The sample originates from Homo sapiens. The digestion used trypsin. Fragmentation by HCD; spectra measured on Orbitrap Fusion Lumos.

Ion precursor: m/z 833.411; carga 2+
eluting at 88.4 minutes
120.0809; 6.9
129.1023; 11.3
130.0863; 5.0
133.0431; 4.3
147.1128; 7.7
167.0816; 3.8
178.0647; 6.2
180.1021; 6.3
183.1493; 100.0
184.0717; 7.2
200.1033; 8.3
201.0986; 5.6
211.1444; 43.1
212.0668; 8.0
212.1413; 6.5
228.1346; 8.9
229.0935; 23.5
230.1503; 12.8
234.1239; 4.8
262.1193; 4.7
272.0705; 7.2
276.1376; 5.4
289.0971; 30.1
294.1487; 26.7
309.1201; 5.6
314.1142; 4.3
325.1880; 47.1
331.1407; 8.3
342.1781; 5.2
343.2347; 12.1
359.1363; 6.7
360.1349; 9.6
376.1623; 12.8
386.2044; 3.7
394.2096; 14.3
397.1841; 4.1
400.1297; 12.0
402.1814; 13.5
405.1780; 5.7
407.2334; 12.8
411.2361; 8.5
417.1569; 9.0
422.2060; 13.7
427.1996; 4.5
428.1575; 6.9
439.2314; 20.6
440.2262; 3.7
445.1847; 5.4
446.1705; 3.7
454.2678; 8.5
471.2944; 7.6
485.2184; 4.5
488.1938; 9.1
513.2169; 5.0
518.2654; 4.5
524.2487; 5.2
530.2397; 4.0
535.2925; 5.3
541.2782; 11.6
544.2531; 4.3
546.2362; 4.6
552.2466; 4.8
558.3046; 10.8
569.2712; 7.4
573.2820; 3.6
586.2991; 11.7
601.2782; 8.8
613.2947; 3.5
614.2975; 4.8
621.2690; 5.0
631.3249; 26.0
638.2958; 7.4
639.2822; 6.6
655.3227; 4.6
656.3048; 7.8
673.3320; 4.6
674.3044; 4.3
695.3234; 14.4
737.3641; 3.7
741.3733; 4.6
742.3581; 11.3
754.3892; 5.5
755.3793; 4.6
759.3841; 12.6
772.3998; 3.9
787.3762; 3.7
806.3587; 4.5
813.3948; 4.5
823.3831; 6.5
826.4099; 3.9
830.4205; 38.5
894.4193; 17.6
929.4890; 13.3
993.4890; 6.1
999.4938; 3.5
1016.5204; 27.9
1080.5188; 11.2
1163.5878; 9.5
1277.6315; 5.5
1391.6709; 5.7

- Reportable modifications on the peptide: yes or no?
  Yes, the peptide is modified: carbamidomethylation on C10 and oxidation on M13.

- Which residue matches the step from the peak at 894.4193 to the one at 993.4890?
  The match is valine (V): gap 99.0697, residue mass 99.0684.

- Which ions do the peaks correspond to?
  m/z 147.11: y1 +K
m/z 294.15: y2 +M[+15.9949]
m/z 407.23: y3 +L
m/z 535.29: y4 +Q
m/z 695.32: y5 +C[+57.0215]
m/z 823.38: y6 +Q
m/z 894.42: y7 +A
m/z 993.49: y8 +V
m/z 1080.52: y9 +S
m/z 614.30: y10(2+) +F
m/z 211.14: b2 +PL
m/z 325.19: b3 +N
m/z 439.23: b4 +N
m/z 586.30: b5 +F
m/z 673.33: b6 +S
m/z 772.40: b7 +V
m/z 129.10: y1-H2O
m/z 130.09: y1-NH3
m/z 230.15: y2-CH4SO
m/z 276.14: y2-H2O
m/z 343.23: y3-CH4SO
m/z 471.29: y4-CH4SO
m/z 518.27: y4-NH3
m/z 631.32: y5-CH4SO
m/z 759.38: y6-CH4SO
m/z 806.36: y6-NH3
m/z 830.42: y7-CH4SO
m/z 929.49: y8-CH4SO
m/z 1016.52: y9-CH4SO
m/z 1163.59: y10-CH4SO
m/z 1277.63: y11-CH4SO
m/z 1391.67: y12-CH4SO
m/z 422.21: b4-NH3
m/z 569.27: b5-NH3
m/z 655.32: b6-H2O
m/z 656.30: b6-NH3
m/z 754.39: b7-H2O
m/z 755.38: b7-NH3
m/z 826.41: b8-NH3
m/z 183.15: a2
m/z 411.24: a4
m/z 558.30: a5
m/z 200.10: internal AQ
m/z 201.10: internal NN-CO
m/z 228.13: internal LN
m/z 229.09: internal NN
m/z 234.12: internal NF-CO
m/z 262.12: internal NF
m/z 289.10: internal QC[+57.0215]
m/z 342.18: internal LNN
m/z 360.13: internal AQC[+57.0215]
m/z 376.16: internal NNF
m/z 386.20: internal SVAQ
m/z 402.18: internal C[+57.0215]QL
m/z 417.16: internal QC[+57.0215]Q
m/z 488.19: internal AQC[+57.0215]Q
m/z 530.24: internal QC[+57.0215]QL
m/z 120.08: imm. F
m/z 133.04: imm. C(cam)

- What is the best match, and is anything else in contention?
  - PLNNFSVAQC[+57.0215]QLM[+15.9949]K, 99%